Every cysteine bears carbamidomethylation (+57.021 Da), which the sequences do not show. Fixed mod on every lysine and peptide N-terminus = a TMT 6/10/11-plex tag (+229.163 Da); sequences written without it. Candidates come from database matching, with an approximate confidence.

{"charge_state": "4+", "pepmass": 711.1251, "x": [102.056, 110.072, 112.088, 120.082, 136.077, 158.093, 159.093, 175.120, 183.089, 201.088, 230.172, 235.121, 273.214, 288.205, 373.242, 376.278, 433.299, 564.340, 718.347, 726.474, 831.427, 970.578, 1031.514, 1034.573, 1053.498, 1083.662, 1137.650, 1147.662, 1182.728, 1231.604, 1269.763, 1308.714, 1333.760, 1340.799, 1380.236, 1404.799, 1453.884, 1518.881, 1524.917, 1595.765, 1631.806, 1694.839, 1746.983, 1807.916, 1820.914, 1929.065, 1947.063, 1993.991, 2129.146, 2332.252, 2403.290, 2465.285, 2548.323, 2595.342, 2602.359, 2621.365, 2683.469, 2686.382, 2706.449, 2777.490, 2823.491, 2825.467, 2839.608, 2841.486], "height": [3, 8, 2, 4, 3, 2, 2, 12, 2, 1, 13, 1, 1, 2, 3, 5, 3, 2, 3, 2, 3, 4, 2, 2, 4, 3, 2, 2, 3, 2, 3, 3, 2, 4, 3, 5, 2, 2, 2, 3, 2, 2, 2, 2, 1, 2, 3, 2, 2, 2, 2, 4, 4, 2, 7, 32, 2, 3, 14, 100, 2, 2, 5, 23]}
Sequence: M[Oxidation]NKGELVSAIAAEAELSNAAAER, carrying a sodium ion in place of a proton (+21.982 Da) at an undetermined site
Match confidence: 0.40
Neutral mass: 2840.471 Da
Fragment annotation: 175.120 is y1+ | 718.347 is y7+ | 831.427 is y8+ | 1031.514 is y10+ | 1595.765 is y16+ | 1694.839 is y17+ | 1807.916 is y18+ | 1993.991 is y20+ | 2465.285 is y22+ | 1034.573 is b5+ | 1147.662 is b6+ | 1333.760 is b8+ | 1404.799 is b9+ | 158.093 is y1-NH3+ | 970.578 is b5-CH4SO+ | 1083.662 is b6-CH4SO+ | 1182.728 is b7-CH4SO+ | 1269.763 is b8-CH4SO+ | 1340.799 is b9-CH4SO+ | 1453.884 is b10-CH4SO+ | 1524.917 is b11-CH4SO+ | 1746.983 is b13-CH4SO+ | 1947.063 is b15-CH4SO+ | 2332.252 is b19-CH4SO+ | 2403.290 is b20-CH4SO+ | 2841.486 is parent+ | 102.056 is immonium E | 112.088 is immonium R-NH3 | 230.172 is whole tag

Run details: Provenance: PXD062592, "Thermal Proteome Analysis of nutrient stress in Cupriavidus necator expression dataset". Origin (species): Cupriavidus necator H16. Sample details: strain: H16; material: cells. Peptides were produced with trypsin as the protease. Instrument used: Q Exactive. Note that fragments of known charge are reported as if singly charged.